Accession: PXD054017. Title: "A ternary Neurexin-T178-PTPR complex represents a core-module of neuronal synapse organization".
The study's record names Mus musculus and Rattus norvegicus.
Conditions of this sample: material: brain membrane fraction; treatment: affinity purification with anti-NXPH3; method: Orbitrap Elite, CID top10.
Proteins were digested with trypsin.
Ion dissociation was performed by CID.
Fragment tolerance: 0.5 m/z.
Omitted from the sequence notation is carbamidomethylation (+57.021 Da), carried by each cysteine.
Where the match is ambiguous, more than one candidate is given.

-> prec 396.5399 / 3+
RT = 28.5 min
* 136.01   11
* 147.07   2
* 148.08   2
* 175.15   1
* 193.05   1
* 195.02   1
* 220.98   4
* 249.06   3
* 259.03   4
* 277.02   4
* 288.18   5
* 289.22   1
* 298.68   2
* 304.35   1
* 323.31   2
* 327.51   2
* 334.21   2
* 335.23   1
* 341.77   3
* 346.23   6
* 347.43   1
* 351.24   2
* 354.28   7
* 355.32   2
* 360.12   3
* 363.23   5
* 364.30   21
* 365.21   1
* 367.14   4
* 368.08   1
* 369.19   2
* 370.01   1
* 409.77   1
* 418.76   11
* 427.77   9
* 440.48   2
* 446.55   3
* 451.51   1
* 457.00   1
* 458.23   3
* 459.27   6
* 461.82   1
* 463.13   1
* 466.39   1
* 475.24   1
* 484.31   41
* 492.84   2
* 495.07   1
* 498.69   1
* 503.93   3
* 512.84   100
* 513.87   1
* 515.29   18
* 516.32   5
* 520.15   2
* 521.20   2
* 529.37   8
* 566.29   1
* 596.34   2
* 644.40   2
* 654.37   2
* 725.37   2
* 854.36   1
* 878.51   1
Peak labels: 136.01: Imm-Y, 147.07: y(1), 220.98: b(2), 298.68: y(5)++, 354.28: y(6)-H2O++, 363.23: y(6)++, 418.76: y(7)-H2O++, 427.77: y(7)++, 459.27: y(4), 484.31: y(8)++, 503.93: y(9)-H2O++, 512.84: y(9)++
Peptide: YGIEEHGK[+27.9949]VK (prob. 80%); other (prob. 20%)
Precursor neutral mass: 1186.598 Da